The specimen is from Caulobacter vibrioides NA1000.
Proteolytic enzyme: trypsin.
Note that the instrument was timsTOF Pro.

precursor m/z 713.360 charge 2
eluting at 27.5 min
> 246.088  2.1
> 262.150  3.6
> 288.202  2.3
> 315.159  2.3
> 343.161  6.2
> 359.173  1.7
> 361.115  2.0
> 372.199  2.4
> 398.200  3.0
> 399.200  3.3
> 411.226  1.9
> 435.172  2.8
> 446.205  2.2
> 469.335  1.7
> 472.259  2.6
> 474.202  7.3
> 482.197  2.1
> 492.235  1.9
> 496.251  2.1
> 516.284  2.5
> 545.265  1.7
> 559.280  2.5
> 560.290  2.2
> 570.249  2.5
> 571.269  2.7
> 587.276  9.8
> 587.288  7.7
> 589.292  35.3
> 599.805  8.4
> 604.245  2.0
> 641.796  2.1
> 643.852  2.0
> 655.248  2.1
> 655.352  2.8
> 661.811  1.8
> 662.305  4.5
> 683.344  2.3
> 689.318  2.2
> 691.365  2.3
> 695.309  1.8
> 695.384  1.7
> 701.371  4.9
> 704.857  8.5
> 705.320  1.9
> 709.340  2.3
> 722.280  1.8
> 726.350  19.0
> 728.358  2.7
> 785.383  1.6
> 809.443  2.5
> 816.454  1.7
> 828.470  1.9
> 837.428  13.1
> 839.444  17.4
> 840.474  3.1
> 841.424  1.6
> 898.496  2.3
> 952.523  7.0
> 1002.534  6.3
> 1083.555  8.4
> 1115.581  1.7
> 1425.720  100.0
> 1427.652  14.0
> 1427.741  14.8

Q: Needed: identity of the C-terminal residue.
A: Arginine (R)

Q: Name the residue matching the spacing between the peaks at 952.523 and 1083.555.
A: Gap 131.032: methionine (M), residue mass 131.040.

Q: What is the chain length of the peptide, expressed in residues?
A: Length: 12 residues.

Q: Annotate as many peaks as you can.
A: 262.150 [y2 +SR] | 492.235 [y4 +TE] | 589.292 [y5 +P] | 726.350 [y6 +H] | 839.444 [y7 +L] | 952.523 [y8 +I] | 1083.555 [y9 +M] | 343.161 [b3 +LDN] | 474.202 [b4 +M] | 587.288 [b5 +I] | 837.428 [b7 +LH] | 570.249 [b5-NH3] | 683.344 [b6-NH3] | 446.205 [a4] | 704.857 [p-NH3++] | 1425.720 [p] | 359.173 [internal-NMI] | 361.115 [internal-DNM] | 472.259 [internal-NMIL]

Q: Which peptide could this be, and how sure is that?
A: {"LDNMILHPTESR": 0.99}

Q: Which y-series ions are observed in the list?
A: y2, y4, y5, y6, y7, y8 and y9.

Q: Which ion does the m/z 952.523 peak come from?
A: The ion observed at m/z 952.523 is y8. It represents the last 8 residues (ILHPTESR), charge 1+.

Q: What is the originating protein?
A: Phosphotransferase family protein (CCNA_00301, A0A0H3C4Z9), residues 225 to 236.

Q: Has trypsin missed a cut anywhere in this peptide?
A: None present.